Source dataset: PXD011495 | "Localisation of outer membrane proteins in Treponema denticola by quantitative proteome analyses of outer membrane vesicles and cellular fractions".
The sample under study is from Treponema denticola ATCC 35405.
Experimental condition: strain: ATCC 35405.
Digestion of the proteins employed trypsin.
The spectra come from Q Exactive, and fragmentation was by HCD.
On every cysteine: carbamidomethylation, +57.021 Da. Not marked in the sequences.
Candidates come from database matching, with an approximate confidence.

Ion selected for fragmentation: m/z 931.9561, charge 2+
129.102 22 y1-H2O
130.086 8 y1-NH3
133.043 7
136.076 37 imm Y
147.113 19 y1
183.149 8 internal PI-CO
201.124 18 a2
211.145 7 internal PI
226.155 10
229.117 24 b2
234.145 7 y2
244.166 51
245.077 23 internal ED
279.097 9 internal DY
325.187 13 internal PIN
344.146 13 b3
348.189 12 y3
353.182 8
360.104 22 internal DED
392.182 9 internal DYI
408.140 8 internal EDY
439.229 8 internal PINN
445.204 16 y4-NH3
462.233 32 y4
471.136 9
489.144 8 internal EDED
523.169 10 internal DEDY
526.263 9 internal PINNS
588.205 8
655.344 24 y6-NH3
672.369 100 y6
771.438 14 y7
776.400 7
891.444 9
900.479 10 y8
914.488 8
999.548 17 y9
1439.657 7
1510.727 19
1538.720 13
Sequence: VEDEDYIVEVPINNSK, high, 99%
Calculated mass: 1861.8945 Da | Precursor error: +1.7 ppm | Share of listed intensity explained: 77% | Cleavages seen: 10 of 15 | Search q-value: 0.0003